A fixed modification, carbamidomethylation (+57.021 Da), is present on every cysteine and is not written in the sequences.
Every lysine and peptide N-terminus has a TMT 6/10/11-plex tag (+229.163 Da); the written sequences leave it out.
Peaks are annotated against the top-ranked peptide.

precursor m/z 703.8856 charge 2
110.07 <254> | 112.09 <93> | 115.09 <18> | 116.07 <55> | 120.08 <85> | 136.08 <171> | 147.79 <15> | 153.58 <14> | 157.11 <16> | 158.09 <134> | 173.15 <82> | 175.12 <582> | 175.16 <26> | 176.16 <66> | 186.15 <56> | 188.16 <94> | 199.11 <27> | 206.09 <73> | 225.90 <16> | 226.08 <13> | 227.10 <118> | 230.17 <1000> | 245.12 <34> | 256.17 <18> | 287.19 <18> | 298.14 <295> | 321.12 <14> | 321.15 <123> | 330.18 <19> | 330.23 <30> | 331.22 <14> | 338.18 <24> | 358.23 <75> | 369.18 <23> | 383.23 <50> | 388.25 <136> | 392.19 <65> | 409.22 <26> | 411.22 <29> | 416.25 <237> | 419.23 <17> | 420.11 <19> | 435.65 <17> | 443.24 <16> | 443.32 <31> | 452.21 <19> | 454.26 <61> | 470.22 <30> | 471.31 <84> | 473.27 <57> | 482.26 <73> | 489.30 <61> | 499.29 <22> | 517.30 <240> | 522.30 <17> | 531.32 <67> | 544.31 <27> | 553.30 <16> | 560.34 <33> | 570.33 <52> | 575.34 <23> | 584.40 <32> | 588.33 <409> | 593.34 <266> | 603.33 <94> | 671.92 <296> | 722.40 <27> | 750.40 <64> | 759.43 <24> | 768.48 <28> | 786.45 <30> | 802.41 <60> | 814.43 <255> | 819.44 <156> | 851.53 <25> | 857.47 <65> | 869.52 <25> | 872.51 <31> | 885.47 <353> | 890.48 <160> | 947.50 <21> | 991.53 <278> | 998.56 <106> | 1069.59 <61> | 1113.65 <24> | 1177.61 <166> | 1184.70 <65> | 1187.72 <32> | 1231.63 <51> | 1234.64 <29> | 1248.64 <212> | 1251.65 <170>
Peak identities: 230.17 is tag ion, 175.12 is y1, 588.33 is b3, 885.47 is b6, 298.14 is int(APE), 991.53 is y9, 593.34 is y5, 814.43 is b5, 517.30 is b2, 416.25 is b1, 136.08 is Imm-Y, 890.48 is y8, 819.44 is y7, 388.25 is a1, 158.09 is y1-17, 321.15 is y2-17, 227.10 is int(PE), 998.56 is b7, 112.09 is Imm-R-17, 482.26 is int(PEAIA), 857.47 is a6, 392.19 is y3-17, 1069.59 is b8, 489.30 is a2, 802.41 is y7-17, 570.33 is b3-18, 560.34 is a3, 411.22 is int(PEAI), 199.11 is int(PE-28), 409.22 is y3, 338.18 is y2, 369.18 is int(APEA), 499.29 is b2-18, 256.17 is int(AIA), 419.23 is int(AIAY), 522.30 is y4, 157.11 is y1-18
Best hit: WTAPEAIAYR, confident
Modified residues: only the fixed ones
Chemical formula: C63[13C]4H100N15[15N]O17
Mass error: +0.7 ppm
Matched intensity: 66%
Bonds covered: 8 of 9
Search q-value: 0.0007
Stretches of unproven order: P4-E5

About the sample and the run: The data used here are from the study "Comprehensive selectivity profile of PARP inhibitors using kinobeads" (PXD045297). Biological source: Homo sapiens. Digestion protease: trypsin.